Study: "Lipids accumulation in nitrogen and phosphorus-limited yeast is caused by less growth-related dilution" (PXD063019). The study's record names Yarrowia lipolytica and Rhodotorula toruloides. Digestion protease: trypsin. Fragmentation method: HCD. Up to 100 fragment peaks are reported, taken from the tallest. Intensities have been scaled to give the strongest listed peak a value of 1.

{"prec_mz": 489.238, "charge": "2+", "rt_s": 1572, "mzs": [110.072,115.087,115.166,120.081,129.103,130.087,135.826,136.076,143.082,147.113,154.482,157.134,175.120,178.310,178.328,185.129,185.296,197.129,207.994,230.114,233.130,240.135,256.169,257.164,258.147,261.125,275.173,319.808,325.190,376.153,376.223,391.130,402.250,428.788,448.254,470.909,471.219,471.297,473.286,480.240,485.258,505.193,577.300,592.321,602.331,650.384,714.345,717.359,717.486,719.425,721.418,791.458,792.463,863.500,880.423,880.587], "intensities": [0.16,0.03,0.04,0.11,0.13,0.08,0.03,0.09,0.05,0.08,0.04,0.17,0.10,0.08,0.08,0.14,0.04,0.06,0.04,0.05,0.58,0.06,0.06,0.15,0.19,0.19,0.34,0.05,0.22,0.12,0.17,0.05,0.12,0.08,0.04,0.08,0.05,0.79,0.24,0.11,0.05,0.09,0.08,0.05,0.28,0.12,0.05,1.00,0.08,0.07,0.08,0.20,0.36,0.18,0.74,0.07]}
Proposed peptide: PYDEAGGLR
Confidence in the match: 0.99
Mods: none; Intensity explained: 42%; Measured neutral mass: 976.461 Da
Peak labels: 175.120 y1+ | 402.250 y4+ | 473.286 y5+ | 602.331 y6+ | 717.359 y7+ | 880.423 y8+ | 261.125 b2+ | 376.153 b3+ | 505.193 b4+ | 233.130 a2+ | 480.240 precursor-H2O++ | 136.076 imm. Y